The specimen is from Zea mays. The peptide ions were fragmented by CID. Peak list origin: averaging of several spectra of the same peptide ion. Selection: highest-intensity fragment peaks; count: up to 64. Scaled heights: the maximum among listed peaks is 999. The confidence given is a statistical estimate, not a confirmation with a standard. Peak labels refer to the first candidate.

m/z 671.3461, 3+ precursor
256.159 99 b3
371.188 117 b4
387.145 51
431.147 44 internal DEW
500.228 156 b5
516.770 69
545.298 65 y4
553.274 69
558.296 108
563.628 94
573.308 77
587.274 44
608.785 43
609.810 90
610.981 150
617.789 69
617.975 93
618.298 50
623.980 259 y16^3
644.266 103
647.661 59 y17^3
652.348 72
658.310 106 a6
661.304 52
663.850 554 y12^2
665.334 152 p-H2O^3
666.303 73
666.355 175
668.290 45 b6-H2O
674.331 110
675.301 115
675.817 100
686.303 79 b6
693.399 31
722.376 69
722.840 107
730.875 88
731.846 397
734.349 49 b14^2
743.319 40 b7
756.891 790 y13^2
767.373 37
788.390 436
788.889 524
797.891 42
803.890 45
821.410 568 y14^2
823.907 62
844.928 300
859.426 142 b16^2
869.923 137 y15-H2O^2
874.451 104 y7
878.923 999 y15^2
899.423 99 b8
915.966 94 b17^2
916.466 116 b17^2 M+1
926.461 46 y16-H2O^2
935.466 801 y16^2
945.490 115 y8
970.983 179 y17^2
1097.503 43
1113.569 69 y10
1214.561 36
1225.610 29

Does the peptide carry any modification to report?
No, nothing to report.

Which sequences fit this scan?
1. AALDEWGRPAADITHLIY, probability 99%